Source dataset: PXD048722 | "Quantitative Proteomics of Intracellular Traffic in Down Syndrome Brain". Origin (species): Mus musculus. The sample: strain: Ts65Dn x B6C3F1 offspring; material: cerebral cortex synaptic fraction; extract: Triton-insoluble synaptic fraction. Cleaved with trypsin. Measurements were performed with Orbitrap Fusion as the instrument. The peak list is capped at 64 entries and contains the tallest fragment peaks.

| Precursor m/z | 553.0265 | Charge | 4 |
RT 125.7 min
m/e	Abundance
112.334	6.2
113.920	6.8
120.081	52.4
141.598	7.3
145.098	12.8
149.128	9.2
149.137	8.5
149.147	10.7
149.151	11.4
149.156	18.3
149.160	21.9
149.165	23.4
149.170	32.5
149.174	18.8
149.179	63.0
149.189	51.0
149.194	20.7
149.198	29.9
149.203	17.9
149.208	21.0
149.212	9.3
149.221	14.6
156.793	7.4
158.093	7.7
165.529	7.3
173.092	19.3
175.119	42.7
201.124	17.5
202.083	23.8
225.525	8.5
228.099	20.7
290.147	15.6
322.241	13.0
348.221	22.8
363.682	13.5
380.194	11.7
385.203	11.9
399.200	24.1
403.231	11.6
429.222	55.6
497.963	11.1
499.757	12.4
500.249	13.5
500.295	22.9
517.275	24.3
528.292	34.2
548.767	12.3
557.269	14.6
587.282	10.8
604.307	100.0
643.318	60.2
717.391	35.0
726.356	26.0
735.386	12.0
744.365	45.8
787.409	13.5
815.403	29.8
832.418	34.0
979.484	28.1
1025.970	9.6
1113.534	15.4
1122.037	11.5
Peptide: RGTGGVDTAATGSVFDISNLDR (prob. 99%)
Modified residues: none
Elemental formula: C91H149N29O35
Calculated mass: 2208.0771 Da
Intensity explained: 59%
Bonds covered: 14 of 21
Source protein: Creatine kinase U-type, mitochondrial (Ckmt1, P30275)
Location: 354-375
Observed mass: 2208.077 Da
Residues the ladder does not order: R1-T3, A10-V14
Fragment ions: y1+ 175.119 | y2+ 290.147 | y3+ 403.231 | y4+ 517.275 | y5+ 604.307 | y6+ 717.391 | y7+ 832.418 | y8+ 979.484 | b3++ 158.093 | b5+ 429.222 | b6+ 528.292 | b7+ 643.318 | b8+ 744.365 | b9+ 815.403 | y4-NH3+ 500.249 | y5-NH3+ 587.282 | b8-H2O+ 726.356 | b8-H2O++ 363.682 | b9-H2O++ 399.200 | b13-H2O+ 1113.534 | b13-H2O++ 557.269 | a6+ 500.295 | a9+ 787.409 | p-NH3++++ 548.767 | int(TA-CO) 145.098 | int(TA) 173.092 | int(IS) 201.124 | int(SN) 202.083 | imm F 120.081